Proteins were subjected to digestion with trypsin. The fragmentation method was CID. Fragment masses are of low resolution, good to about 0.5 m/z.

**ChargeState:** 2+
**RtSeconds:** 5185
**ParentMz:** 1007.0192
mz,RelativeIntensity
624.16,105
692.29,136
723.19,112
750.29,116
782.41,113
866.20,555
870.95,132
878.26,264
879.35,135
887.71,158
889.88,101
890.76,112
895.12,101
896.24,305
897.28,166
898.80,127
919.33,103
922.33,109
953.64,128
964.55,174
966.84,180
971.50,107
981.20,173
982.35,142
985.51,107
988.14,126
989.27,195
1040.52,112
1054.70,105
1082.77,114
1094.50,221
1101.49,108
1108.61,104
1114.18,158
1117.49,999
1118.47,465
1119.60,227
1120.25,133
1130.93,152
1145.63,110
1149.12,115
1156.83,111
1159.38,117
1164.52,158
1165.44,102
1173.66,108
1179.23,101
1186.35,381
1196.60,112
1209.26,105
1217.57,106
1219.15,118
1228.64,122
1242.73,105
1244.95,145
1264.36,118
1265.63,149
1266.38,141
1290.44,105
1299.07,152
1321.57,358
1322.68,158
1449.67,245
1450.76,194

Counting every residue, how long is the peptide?
Number of residues: 17.

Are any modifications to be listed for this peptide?
The answer is no.

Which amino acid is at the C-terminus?
Lysine, i.e. K.

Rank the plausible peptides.
LCFTVQGFPTPVVQWYK - 0.99

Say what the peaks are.
* 624.16 = y4
* 723.19 = y5
* 919.33 = y7
* 1117.49 = y9
* 1321.57 = y11
* 1449.67 = y12
* 692.29 = b6
* 896.24 = b8
* 1094.50 = b10
* 878.26 = b8-18
* 897.28 = b8 13C
* 1118.47 = y9 13C
* 1322.68 = y11 13C
* 1450.76 = y12 13C

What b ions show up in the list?
b6, b8 and b10.